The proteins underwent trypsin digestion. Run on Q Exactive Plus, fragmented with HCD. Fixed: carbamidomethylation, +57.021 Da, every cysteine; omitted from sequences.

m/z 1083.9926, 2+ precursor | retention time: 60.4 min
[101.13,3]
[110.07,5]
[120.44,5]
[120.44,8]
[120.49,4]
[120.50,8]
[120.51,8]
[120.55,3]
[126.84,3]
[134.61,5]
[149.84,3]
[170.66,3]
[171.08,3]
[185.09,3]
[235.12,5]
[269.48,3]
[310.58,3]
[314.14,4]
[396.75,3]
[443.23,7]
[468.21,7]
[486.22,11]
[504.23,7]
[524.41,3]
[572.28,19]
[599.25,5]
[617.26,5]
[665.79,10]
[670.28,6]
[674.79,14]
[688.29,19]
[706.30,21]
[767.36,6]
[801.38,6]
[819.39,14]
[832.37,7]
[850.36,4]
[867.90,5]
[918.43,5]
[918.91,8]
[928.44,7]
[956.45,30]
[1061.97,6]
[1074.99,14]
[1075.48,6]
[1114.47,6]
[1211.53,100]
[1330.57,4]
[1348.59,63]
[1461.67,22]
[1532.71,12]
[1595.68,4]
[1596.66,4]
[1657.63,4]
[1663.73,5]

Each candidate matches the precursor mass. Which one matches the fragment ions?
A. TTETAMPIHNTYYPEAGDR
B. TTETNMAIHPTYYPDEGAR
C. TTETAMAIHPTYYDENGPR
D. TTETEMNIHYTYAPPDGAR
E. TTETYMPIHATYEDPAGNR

C.

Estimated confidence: almost certain
Matched peaks: 110.07 (imm H); 185.09 (b2-H2O); 235.12 (internal HP); 314.14 (b3-H2O); 443.23 (y4); 486.22 (b5-H2O); 504.23 (b5); 572.28 (y5); 617.26 (b6-H2O); 665.79 (y11-H2O 2+); 670.28 (y6-NH3); 674.79 (y11 2+); 688.29 (b7-H2O); 706.30 (b7); 801.38 (b8-H2O); 819.39 (b8); 832.37 (y14 2+); 850.36 (y7); 867.90 (y15 2+); 918.43 (y16 2+); 928.44 (a9); 956.45 (b9); 1074.99 (precursor-H2O 2+); 1075.48 (precursor-NH3 2+); 1114.47 (y9); 1211.53 (y10); 1330.57 (y11-H2O); 1348.59 (y11); 1461.67 (y12); 1532.71 (y13); 1595.68 (b14); 1663.73 (y14)